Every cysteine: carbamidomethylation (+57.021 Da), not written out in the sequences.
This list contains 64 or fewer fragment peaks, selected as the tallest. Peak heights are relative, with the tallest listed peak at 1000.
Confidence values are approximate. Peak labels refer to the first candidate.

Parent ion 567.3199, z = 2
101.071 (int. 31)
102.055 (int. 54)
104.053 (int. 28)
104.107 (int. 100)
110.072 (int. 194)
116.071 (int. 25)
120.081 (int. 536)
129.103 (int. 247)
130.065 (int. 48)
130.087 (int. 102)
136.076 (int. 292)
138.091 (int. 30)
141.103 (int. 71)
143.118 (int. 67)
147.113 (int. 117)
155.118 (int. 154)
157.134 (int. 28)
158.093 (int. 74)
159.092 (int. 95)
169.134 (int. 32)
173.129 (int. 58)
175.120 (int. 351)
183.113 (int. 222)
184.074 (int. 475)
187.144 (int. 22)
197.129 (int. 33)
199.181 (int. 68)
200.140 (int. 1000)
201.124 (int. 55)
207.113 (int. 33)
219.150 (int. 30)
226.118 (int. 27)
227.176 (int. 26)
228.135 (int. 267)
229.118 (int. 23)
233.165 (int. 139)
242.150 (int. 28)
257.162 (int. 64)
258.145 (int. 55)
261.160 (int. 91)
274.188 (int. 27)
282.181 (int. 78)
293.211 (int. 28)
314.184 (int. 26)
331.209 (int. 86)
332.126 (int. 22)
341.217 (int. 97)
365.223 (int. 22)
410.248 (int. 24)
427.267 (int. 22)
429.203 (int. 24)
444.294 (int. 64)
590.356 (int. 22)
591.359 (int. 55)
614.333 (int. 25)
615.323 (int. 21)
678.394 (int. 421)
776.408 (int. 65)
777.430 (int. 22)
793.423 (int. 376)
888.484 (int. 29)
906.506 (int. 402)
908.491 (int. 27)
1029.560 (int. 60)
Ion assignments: imm. F = 120.081, y1-NH3 = 158.093, y1 = 175.120, LL-CO internal = 199.181, a2 = 200.140, LD-CO internal = 201.124, LL internal = 227.176, b2 = 228.135, LD internal = 229.118, FL-CO internal = 233.165, y2-NH3 = 257.162, FL internal = 261.160, y2 = 274.188, y3-NH3 = 314.184, y3 = 331.209, b3 = 341.217, y4-NH3 = 427.267, y4 = 444.294, y5 = 591.359, y6 = 678.394, y7 = 793.423, y8 = 906.506
Suggested sequence: NLLDSFLGVR, 99%
PTMs: none
Chemical formula: C51H84N14O15
Bond coverage: 8 of 9
Protein match: DNA replication regulator sld2 (drc-4, Q7S438)
Neutral mass: 1132.625 Da

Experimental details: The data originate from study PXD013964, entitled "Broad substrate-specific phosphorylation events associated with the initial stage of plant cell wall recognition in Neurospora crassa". Sample organism: Neurospora crassa. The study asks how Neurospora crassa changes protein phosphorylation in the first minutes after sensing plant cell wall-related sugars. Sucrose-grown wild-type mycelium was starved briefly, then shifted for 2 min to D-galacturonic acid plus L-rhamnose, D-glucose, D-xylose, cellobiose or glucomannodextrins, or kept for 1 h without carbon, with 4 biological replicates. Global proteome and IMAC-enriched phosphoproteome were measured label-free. The sample was digested using trypsin. For these measurements the instrument was Q Exactive.